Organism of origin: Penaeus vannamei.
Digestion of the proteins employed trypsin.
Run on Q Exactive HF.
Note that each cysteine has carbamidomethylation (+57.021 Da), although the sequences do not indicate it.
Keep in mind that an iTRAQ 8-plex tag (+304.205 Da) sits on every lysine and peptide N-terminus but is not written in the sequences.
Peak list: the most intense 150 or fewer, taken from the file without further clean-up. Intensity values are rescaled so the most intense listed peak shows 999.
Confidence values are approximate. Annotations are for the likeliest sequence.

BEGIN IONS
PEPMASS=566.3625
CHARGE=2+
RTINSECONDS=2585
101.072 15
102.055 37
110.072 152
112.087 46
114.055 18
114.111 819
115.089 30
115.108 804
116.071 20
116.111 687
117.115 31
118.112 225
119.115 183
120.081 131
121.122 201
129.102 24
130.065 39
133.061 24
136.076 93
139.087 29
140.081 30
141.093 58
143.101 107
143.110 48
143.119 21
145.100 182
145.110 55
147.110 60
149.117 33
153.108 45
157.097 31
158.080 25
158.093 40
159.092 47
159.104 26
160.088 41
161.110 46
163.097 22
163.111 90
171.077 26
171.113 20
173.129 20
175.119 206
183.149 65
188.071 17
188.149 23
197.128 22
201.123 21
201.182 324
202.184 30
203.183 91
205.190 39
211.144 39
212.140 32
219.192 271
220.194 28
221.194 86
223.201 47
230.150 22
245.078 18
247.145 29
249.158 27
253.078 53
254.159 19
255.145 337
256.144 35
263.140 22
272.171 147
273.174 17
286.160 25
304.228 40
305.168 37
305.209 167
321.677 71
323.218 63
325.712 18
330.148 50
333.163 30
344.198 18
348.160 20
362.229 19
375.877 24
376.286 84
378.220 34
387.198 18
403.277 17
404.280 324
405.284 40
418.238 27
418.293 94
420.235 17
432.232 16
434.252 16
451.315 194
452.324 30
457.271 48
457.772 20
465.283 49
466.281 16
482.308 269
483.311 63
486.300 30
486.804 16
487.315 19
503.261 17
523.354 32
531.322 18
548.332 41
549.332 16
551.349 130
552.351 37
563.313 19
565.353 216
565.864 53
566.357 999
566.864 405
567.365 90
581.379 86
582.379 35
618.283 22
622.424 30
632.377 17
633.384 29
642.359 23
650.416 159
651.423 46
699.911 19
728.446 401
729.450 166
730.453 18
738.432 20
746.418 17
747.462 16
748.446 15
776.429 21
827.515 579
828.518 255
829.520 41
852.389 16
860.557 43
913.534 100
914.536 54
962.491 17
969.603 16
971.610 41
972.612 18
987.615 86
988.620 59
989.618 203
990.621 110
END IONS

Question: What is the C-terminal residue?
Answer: Residue: arginine (R).

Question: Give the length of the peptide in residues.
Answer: The peptide has 7 residues.

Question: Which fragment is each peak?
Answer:
175.12: y1 +R
272.17: y2 +P
482.31: y4 +PI
581.38: y5 +V
728.45: y6 +F
404.28: b1 +V
551.35: b2 +F
650.42: b3 +V
747.46: b4 +P
860.56: b5 +I
158.09: y1-NH3
254.16: y2-H2O
255.15: y2-NH3
465.28: y4-NH3
376.29: a1
523.35: a2
622.42: a3
344.20: internal-FVP
112.09: imm(R-NH3)
114.11: tag reporter
115.11: tag reporter
116.11: tag reporter
117.12: tag reporter
118.11: tag reporter
119.12: tag reporter
121.12: tag reporter
273.17: y2 iso1
405.28: b1 iso1
483.31: y4 iso1
552.35: b2 iso1
582.38: y5 iso1
651.42: b3 iso1
729.45: y6 iso1
730.45: y6 iso2

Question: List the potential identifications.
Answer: VFVPIPR (high)

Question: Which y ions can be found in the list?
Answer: y1, y2, y4, y5 and y6.

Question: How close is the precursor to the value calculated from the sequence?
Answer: Computed m/z 566.3632, giving -1.3 ppm error.

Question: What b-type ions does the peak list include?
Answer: b1, b2, b3, b4 and b5.